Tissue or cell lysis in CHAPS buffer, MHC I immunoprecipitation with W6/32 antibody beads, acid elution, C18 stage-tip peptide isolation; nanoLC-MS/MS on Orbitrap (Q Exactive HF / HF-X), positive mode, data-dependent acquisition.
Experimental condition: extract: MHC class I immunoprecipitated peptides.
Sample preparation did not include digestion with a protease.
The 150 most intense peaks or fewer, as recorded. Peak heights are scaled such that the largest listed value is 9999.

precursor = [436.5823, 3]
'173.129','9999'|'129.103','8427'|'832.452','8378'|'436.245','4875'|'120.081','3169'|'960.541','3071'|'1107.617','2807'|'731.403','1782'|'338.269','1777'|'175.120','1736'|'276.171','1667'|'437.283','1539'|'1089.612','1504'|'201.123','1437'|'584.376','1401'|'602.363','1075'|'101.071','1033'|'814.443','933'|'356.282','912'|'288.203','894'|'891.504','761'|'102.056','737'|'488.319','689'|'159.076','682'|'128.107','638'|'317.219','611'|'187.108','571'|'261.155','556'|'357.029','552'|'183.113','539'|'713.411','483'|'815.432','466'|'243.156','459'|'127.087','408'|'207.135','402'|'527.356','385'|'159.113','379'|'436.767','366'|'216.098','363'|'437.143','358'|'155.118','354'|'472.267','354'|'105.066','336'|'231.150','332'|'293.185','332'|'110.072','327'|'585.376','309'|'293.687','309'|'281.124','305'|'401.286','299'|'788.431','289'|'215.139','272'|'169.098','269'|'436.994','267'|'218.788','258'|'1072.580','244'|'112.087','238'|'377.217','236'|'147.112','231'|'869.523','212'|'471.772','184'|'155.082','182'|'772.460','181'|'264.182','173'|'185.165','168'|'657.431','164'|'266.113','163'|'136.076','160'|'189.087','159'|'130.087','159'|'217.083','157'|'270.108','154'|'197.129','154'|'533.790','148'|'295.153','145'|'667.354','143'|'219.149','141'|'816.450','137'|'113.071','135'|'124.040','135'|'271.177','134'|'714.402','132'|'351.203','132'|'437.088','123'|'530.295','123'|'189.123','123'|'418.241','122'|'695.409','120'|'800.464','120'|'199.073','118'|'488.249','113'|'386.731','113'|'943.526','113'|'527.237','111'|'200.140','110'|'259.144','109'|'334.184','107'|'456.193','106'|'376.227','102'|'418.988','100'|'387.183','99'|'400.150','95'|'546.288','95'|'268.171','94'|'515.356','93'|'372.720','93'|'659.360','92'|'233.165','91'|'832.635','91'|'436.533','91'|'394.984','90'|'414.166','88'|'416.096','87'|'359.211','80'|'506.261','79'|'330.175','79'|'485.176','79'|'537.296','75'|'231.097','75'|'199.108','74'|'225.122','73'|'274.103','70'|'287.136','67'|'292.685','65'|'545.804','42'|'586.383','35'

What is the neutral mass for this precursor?
From (m/z − 1.00728) × 3 we get 1306.725 Da.

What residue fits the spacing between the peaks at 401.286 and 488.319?
For a gap of 87.033, the match is serine (S), with residue mass 87.032.

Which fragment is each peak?
175.120	y1
288.203	y2
401.286	y3
488.319	y4
602.363	y5
731.403	y6
832.452	y7
960.541	y8
1107.617	y9
201.123	b2
271.177	y2-NH3
814.443	y7-H2O
815.432	y7-NH3
943.526	y8-NH3
471.772	y8-H2O^2
472.267	y8-NH3^2
1089.612	y9-H2O
545.804	y9-NH3^2
183.113	b2-H2O
173.129	a2
231.097	internal TE
276.171	internal FK
359.211	internal FKT-H2O
377.217	internal FKT
506.261	internal FKTE
102.056	imm. E
112.087	imm. R-NH3
120.081	imm. F

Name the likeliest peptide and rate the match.
TVFKTENSILR
Chance of being right: 0.99

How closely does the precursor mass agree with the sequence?
The calculated m/z comes out at 436.5821, for an error of +0.4 ppm.